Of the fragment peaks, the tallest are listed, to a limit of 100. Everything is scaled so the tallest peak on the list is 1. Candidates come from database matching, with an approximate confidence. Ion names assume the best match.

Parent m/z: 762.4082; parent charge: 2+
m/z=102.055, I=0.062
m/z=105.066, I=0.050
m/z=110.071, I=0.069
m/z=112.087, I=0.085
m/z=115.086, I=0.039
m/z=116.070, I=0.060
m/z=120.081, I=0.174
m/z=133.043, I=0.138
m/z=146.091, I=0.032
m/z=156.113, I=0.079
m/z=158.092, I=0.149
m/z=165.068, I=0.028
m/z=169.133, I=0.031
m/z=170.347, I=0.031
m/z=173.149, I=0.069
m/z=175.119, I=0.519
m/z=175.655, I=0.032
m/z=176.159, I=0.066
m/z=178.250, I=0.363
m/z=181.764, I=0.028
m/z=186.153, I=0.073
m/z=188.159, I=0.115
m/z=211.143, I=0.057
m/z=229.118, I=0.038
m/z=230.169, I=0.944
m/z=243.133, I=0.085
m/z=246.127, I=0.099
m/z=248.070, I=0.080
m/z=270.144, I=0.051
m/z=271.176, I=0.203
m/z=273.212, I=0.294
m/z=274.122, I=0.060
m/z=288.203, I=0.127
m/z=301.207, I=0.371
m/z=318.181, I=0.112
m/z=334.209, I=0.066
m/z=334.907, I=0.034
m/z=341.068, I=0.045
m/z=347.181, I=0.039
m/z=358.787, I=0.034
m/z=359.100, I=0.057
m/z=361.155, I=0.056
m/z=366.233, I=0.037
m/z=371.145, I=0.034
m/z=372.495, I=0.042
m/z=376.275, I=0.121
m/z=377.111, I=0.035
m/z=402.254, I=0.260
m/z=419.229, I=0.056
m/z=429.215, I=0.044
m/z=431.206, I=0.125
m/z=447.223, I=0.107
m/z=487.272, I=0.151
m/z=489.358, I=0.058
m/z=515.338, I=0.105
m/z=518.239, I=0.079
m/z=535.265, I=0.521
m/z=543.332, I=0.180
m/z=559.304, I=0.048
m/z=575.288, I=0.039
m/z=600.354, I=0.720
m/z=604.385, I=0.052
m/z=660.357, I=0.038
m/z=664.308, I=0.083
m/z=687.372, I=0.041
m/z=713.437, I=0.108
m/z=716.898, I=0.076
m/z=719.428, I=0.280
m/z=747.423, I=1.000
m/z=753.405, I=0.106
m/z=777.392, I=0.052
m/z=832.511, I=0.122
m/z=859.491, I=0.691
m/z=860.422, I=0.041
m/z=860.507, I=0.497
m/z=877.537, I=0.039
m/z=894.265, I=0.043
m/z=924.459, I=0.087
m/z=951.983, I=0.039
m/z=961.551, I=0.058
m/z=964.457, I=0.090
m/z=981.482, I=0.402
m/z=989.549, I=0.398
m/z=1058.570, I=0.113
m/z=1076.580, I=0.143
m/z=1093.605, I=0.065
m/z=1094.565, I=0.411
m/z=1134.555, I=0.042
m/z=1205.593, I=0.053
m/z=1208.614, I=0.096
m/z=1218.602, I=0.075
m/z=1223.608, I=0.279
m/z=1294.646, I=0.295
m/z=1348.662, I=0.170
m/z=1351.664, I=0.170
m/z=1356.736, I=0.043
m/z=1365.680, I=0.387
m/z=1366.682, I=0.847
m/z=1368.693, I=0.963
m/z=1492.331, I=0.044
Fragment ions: 102.055 -> E immonium, 112.087 -> R-NH3 immonium, 120.081 -> F immonium, 133.043 -> C(cam) immonium, 158.092 -> y1-NH3, 175.119 -> y1, 230.169 -> tag ion, 243.133 -> EL internal, 246.127 -> C[Carbamidomethyl]L-CO internal, 248.070 -> SC[Carbamidomethyl] internal, 271.176 -> y2-NH3, 273.212 -> a1, 274.122 -> C[Carbamidomethyl]L internal, 288.203 -> y2, 301.207 -> b1, 318.181 -> LGF internal, 359.100 -> ESC[Carbamidomethyl]-H2O internal, 361.155 -> SC[Carbamidomethyl]L internal, 377.111 -> ESC[Carbamidomethyl] internal, 402.254 -> a2, 431.206 -> y3-NH3, 447.223 -> ELGF internal, 515.338 -> a3, 518.239 -> y4-NH3, 535.265 -> y4, 543.332 -> b3, 600.354 -> b4, 664.308 -> y5, 719.428 -> a5, 747.423 -> b5, 753.405 -> precursor-H2O 2+, 777.392 -> y6, 832.511 -> a6, 860.507 -> b6, 924.459 -> y7, 961.551 -> a7, 964.457 -> y8-NH3, 981.482 -> y8, 989.549 -> b7, 1058.570 -> b8-H2O, 1076.580 -> b8, 1094.565 -> y9, 1205.593 -> y10-H2O, 1218.602 -> b9-H2O, 1223.608 -> y10
Peptide candidates:
1. [TMT6plex]-AELGFLESC[Carbamidomethyl]LR (prob. 99%)
Theoretical neutral mass: 1522.8017 Da | Matched intensity: 61% | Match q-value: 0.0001 | Protein: Geranylgeranyl transferase type-2 subunit alpha (RABGGTA, Q92696) | Protein positions: 91-101 | Observed mass: 1522.802 Da | Stretches of unproven order: none

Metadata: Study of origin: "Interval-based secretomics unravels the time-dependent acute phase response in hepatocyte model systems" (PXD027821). Species of origin: Homo sapiens. Experimental condition: material: secretome (cell culture supernatant). Digest: trypsin. Acquisition instrument: Q Exactive.